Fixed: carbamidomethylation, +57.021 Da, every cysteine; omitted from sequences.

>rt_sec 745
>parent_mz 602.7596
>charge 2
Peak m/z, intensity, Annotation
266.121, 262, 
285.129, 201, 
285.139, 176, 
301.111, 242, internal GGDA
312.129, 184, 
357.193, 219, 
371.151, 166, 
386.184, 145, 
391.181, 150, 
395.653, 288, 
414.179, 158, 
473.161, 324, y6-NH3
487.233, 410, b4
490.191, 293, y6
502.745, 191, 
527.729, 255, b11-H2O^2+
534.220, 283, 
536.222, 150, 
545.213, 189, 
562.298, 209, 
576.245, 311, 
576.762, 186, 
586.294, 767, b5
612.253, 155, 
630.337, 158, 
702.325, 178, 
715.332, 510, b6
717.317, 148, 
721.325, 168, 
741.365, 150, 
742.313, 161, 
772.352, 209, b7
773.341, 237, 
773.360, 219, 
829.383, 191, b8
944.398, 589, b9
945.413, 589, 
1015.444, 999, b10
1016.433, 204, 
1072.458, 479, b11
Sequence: TTHFVEGGDAGN (prob. 99%)
Mods: none; Theoretical neutral mass: 1203.5156 Da; Intensity explained: 47%; Backbone bonds with an ion: 8 of 11; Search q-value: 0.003; Observed mass: 1203.505 Da

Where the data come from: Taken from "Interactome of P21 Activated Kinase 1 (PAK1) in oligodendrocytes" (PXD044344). The sample analysed here came from Rattus norvegicus. Sample conditions: material: primary oligodendrocyte culture cells; treatment: anti-PAK1 immunoprecipitation; time: 4 days in vitro; extract: PAK1 immunoprecipitate, in-gel trypsin digest. Digestion was done with trypsin. Instrument: timsTOF Pro.